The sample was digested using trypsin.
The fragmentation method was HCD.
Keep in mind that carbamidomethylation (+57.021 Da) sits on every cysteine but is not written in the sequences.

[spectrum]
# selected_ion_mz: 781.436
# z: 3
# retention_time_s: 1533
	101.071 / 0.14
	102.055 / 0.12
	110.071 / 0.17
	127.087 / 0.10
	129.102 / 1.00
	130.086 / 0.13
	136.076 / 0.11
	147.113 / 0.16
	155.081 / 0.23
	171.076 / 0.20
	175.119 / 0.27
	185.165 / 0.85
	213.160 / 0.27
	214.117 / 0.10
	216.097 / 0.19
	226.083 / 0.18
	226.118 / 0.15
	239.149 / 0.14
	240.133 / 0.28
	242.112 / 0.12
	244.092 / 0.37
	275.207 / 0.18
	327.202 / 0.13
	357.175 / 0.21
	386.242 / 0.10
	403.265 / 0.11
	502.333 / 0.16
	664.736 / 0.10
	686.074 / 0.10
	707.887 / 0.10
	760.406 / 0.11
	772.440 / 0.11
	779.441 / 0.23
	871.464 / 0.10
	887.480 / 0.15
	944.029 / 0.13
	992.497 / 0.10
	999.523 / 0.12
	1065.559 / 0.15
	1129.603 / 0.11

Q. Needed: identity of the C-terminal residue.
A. Lysine, symbol K.

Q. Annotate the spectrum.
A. 129.102 y1-18, 185.165 a2, 213.160 b2, 357.175 int. NEL, 275.207 y2, 147.113 y1, 502.333 y4, 1065.559 y18^2, 887.480 y15^2, 101.071 Imm-Q, 327.202 b3, 944.029 y16^2, 130.086 y1-17, 102.055 Imm-E, 1129.603 y9, 760.406 y6, 403.265 y3, 772.440 y13^2, 386.242 y3-17

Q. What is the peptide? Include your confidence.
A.
- LVNELTEKTGKLQQEEVQKK: 0.99

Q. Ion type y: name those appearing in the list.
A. y1, y2, y3, y4, y6, y9, y13, y15, y16 and y18.

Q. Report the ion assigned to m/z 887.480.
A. Peak at m/z 887.480, assigned y15^2: the last 15 residues (TEKTGKLQQEEVQKK), charge 2+.

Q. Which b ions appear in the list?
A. b2 and b3.